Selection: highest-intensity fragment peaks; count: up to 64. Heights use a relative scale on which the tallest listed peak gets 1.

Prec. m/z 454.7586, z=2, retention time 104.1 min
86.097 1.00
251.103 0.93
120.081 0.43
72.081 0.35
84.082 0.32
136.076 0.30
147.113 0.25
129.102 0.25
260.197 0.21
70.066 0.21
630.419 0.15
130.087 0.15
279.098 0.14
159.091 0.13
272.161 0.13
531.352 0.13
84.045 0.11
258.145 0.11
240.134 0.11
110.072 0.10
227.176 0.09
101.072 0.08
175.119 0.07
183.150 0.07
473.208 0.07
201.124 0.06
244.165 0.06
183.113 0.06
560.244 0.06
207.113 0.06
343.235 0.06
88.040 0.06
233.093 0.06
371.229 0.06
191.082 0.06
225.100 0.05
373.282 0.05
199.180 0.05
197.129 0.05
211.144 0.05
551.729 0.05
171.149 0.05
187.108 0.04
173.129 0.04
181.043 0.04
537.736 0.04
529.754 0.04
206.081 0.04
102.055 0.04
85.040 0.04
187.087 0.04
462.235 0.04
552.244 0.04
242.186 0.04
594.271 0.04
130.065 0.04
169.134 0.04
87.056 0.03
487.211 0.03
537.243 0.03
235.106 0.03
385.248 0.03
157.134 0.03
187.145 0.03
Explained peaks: V immonium (72.081) | K-NH3 immonium (84.082) | L/I immonium (86.097) | a1 (88.040) | y1-H2O (129.102) | y1-NH3 (130.087) | Y immonium (136.076) | y1 (147.113) | internal VS (187.108) | internal IL-CO (199.180) | internal IL (227.176) | internal VSA-H2O (240.134) | y2-H2O (242.186) | a2 (251.103) | internal VSA (258.145) | y2 (260.197) | internal SAI (272.161) | b2 (279.098) | internal VSAI (371.229) | y3 (373.282) | internal SAIL (385.248) | y5 (531.352) | y6 (630.419)
Call: DYVSAILK
Chance of being right: 0.99
PTMs: none
Molecular formula: C42H69N9O13
Mass error: +1.3 ppm
Explained intensity: 65%
Cleavages seen: 5 of 7
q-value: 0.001
Precursor neutral mass: 907.503 Da

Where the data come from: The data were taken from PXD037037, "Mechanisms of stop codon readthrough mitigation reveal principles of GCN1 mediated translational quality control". Species listed for the study: Caenorhabditis elegans and Homo sapiens. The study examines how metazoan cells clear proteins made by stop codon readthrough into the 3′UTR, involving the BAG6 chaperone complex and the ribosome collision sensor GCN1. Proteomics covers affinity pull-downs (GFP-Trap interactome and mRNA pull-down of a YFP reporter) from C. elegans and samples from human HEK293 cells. Enzyme used for proteolysis: trypsin. Spectra were acquired by HCD fragmentation; the instrument was Q Exactive HF.